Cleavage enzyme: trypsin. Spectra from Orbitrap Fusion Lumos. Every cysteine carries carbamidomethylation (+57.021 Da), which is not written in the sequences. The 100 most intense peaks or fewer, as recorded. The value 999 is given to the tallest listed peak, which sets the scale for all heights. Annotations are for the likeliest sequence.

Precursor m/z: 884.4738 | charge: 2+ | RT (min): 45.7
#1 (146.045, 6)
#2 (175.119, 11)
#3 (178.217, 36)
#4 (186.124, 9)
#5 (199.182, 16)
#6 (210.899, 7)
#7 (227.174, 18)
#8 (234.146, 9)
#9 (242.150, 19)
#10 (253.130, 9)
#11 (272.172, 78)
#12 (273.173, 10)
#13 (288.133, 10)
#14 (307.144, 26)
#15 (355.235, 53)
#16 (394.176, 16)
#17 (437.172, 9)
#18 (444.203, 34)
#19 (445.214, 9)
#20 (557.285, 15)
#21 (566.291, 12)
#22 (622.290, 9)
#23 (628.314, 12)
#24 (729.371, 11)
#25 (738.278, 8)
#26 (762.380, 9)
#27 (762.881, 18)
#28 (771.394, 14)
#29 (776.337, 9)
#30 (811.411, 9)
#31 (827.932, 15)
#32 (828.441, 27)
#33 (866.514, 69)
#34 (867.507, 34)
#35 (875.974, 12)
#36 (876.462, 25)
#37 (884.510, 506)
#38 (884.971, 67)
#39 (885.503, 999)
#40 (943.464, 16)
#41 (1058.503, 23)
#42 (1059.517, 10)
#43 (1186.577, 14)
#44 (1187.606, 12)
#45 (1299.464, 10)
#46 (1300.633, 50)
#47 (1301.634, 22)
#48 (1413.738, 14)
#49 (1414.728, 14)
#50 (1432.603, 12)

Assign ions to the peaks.
307.144	y2 +CK
444.203	y3 +H
557.285	y4 +L
628.314	y5 +A
729.371	y6 +T
828.441	y7 +V
943.464	y8 +D
1058.503	y9 +D
1186.577	y10 +K
1300.633	y11 +N
1413.738	y12 +I
771.394	y13++ +Q
827.932	y14++ +L
227.174	b2 +IL
355.235	b3 +Q
811.411	b14++
762.380	y13-H2O++
762.881	y13-NH3++
199.182	a2
875.974	precursor-NH3++
242.150	int LQ
1301.634	y11 M+1

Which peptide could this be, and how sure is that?
1) ILQINKDDVTALHCK (secure)